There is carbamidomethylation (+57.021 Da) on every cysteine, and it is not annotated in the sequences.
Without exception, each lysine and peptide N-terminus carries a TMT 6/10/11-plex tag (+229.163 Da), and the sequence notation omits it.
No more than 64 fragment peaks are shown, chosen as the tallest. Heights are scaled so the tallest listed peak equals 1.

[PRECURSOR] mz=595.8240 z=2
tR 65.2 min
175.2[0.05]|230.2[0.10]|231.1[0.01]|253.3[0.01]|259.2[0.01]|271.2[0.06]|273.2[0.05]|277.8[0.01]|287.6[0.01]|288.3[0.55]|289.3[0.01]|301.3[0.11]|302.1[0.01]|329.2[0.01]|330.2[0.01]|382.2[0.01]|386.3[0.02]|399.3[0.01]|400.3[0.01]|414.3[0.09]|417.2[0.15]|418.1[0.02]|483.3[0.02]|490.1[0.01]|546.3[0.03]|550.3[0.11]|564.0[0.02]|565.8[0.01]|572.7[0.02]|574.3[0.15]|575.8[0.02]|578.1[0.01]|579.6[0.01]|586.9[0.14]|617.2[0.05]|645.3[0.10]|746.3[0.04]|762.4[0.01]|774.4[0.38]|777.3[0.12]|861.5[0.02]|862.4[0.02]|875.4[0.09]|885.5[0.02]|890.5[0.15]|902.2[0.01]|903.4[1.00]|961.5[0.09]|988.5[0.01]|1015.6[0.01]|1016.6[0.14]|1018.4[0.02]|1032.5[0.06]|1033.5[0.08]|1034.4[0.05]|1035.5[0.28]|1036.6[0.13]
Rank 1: AICAEELR, probability 0.99
Modified residues: only the fixed ones; Molecular formula: C47[13C]4H88N13[15N]O16S; Calculated monoisotopic mass: 1189.6328 Da; Matched intensity: 72%; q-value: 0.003; From protein: Phosphoglycerate kinase (PGK, A0SNX2); Species: Paratrimastix pyriformis
Annotated peaks:
175.2[0.05] y1|230.2[0.10] n/a|231.1[0.01] n/a|253.3[0.01] n/a|259.2[0.01] n/a|271.2[0.06] y2-NH3|273.2[0.05] a1|277.8[0.01] n/a|287.6[0.01] n/a|288.3[0.55] y2|289.3[0.01] n/a|301.3[0.11] b1|302.1[0.01] n/a|329.2[0.01] n/a|330.2[0.01] n/a|382.2[0.01] n/a|386.3[0.02] a2|399.3[0.01] n/a|400.3[0.01] n/a|414.3[0.09] b2|417.2[0.15] y3|418.1[0.02] y3 iso1|483.3[0.02] n/a|490.1[0.01] n/a|546.3[0.03] n/a|550.3[0.11] n/a|564.0[0.02] n/a|565.8[0.01] n/a|572.7[0.02] n/a|574.3[0.15] b3|575.8[0.02] n/a|578.1[0.01] n/a|579.6[0.01] n/a|586.9[0.14] parent-H2O^2|617.2[0.05] y5|645.3[0.10] b4|746.3[0.04] a5|762.4[0.01] n/a|774.4[0.38] b5|777.3[0.12] y6|861.5[0.02] n/a|862.4[0.02] n/a|875.4[0.09] a6|885.5[0.02] n/a|890.5[0.15] y7|902.2[0.01] n/a|903.4[1.00] b6|961.5[0.09] n/a|988.5[0.01] n/a|1015.6[0.01] n/a|1016.6[0.14] b7|1018.4[0.02] n/a|1032.5[0.06] n/a|1033.5[0.08] n/a|1034.4[0.05] n/a|1035.5[0.28] n/a|1036.6[0.13] n/a

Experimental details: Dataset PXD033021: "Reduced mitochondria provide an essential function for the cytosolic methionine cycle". The biological source of the sample is Paratrimastix pyriformis. The protease here was trypsin. Measured on Orbitrap Fusion (CID). The fragment scans are low resolution (about ±0.5 m/z).